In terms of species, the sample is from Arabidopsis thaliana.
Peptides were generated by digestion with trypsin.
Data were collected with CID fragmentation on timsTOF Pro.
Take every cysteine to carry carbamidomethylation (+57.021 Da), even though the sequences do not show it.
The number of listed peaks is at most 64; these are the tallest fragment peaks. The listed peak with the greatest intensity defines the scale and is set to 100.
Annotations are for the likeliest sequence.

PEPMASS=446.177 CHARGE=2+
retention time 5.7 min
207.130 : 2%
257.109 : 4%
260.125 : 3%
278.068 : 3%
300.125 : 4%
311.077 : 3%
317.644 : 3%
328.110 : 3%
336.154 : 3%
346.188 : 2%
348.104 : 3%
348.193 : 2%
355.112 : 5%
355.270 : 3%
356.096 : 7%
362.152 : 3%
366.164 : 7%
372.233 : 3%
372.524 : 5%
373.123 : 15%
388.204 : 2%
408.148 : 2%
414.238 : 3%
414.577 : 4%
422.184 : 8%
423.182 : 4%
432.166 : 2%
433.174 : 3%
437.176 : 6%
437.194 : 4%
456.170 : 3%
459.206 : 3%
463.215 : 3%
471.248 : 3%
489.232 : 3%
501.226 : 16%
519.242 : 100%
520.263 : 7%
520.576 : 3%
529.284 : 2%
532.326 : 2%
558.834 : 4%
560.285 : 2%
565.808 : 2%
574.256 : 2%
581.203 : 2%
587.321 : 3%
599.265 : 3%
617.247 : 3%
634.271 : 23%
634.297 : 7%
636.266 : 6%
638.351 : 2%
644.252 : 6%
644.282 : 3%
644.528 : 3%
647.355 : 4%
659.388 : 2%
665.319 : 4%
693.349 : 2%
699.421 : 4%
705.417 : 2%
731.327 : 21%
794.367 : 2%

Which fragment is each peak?
260.125 (y4²⁺), 300.125 (int. DPS), 355.112 (b3-H2O), 366.164 (y6²⁺), 373.123 (b3), 422.184 (y3), 437.176 (precursor-H2O²⁺), 501.226 (y4-H2O), 519.242 (y4), 617.247 (y5-NH3), 634.271 (y5), 731.327 (y6)

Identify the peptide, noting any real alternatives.
* CPDPSCR | 98%

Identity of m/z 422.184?
m/z 422.184 is due to y3, that is, the last 3 residues (SCR), charge 1+.

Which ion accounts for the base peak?
The signal at m/z 519.242 is annotated y4: the last 4 residues (PSCR), charge 1+.

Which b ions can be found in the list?
b3.